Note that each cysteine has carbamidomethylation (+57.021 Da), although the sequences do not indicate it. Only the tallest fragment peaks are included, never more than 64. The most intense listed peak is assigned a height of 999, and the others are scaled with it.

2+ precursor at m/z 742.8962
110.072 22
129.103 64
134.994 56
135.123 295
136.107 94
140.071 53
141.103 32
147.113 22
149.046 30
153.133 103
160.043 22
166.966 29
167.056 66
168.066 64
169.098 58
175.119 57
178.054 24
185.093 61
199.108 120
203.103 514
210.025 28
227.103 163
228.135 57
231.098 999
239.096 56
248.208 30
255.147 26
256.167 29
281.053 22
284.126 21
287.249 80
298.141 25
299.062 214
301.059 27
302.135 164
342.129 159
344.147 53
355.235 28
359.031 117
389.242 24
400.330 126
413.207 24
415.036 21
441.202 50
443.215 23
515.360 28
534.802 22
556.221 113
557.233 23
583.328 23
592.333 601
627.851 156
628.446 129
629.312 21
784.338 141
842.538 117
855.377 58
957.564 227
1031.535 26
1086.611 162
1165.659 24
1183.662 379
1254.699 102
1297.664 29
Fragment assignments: y1 = 153.133; y2 = 287.249; y3 = 400.330; y4 = 515.360; y5 = 628.446; y7 = 842.538; y8 = 957.564; y9 = 1086.611; y10 = 1183.662; y10^2 = 592.333; y11 = 1254.699; y11^2 = 627.851; b2 = 231.098; b3 = 302.135; y1-18 = 135.123; y1-17 = 136.107; y9-18^2 = 534.802; y10-18 = 1165.659; y10-18^2 = 583.328; b3-18 = 284.126; a2 = 203.103; internal AP-28 = 141.103; internal AP = 169.098; internal PE-28 = 199.108; internal PE = 227.103; internal LK(+6) = 248.208; internal EAP = 298.141; internal PED = 342.129; internal EDV = 344.147; internal PEDV = 441.202; internal DVDL = 443.215; internal PEDVD = 556.221
Suggested sequence: TEAPEDVDLDLK(+6)K(+6) (confidence 99%)
Theoretical neutral mass: 1483.7809 Da
Precursor error: -2.0 ppm
Backbone bonds with an ion: 10 of 12
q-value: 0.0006
Protein: LIM domain and actin-binding protein 1 (Lima1, Q9ERG0)
Observed mass: 1483.778 Da
Stretches of unproven order: T1-E2, V7-D8

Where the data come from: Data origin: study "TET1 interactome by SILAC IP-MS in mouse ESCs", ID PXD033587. Organism: Mus musculus. The protease here was trypsin. Instrument and fragmentation method: LTQ Orbitrap Velos, HCD.